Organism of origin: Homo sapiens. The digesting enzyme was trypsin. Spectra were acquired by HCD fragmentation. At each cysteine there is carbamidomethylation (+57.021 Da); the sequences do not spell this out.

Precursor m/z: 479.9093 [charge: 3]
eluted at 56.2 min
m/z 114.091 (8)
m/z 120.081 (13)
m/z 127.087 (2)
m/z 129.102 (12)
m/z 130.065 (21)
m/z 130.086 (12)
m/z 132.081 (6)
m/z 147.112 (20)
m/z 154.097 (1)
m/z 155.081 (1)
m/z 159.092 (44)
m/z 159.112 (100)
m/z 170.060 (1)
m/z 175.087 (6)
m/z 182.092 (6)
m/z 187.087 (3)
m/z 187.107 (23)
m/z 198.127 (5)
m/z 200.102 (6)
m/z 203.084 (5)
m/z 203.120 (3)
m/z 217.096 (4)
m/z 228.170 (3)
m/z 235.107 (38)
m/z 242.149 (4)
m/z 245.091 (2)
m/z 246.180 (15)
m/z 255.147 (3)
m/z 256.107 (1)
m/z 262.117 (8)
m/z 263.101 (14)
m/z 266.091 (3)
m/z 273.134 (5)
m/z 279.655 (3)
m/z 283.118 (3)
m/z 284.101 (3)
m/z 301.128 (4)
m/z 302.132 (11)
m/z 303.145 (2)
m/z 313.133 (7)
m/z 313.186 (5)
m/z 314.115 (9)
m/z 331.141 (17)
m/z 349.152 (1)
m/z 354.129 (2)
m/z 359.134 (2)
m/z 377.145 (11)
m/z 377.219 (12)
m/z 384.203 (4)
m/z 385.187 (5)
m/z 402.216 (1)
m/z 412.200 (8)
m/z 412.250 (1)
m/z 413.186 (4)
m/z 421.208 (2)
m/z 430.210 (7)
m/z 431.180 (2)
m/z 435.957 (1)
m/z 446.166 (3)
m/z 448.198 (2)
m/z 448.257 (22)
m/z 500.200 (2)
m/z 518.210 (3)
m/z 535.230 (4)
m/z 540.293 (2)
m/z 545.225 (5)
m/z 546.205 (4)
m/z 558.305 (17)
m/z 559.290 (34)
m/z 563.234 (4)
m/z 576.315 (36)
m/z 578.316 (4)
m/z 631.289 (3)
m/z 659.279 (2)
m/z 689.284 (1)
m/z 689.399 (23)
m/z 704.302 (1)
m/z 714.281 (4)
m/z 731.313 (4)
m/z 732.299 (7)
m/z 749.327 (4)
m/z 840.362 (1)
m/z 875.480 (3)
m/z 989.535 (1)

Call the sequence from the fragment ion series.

At charge 3+, a precursor m/z of 479.9093 gives a neutral mass of 1436.706 Da.

Series: y; read from: C-terminus; start: water plus a proton (19.018):
y1 147.112: +128.094 = K
y2 246.180: +99.068 = V
y3 377.219: +131.039 = M
y4 448.257: +71.038 = A
y5 576.315: +128.058 = Q
y6 689.399: +113.084 = L/I
y7 875.480: +186.081 = W
From the end of the y ladder to the whole peptide (MH+): 562.23 = a gap that this step does not resolve

b series, reading in from the N-terminus, initial value a proton (1.007):
b2 187.107: +186.100 = a gap consistent with S + V
b3 302.132: +115.025 = D
b ion 749.327: +447.195 = a gap that this step does not resolve

From b 302.132, y 875.480 and the neutral mass: 261.11 = a gap consistent with F + N

Combined: [gap 186.100]D[gap 261.11]WLQAMVK. These steps give only the mass of each gap. Any L could be I.

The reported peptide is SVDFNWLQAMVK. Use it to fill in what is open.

186.100 Da is SV, whose residues add up to 186.100.
261.11 Da is FN, whose residues add up to 261.111.
Whole peptide: calculated 1436.712 Da, measured 1436.706.

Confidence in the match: 0.99
Matched peaks: 147.112: y1, 246.180: y2, 377.219: y3, 448.257: y4, 576.315: y5, 689.399: y6, 875.480: y7, 187.107: b2, 302.132: b3, 749.327: b6, 129.102: y1-H2O, 130.086: y1-NH3, 228.170: y2-H2O, 559.290: y5-NH3, 731.313: b6-H2O, 732.299: b6-NH3, 159.112: a2, 200.102: internal QA, 203.084: internal AM, 235.107: internal DF-CO, 242.149: internal LQ, 262.117: internal FN, 263.101: internal DF, 273.134: internal NW-CO, 301.128: internal NW, 313.186: internal LQA, 331.141: internal QAM, 377.145: internal DFN, 430.210: internal QAMV, 448.198: internal FNW, 120.081: imm. F, 159.092: imm. W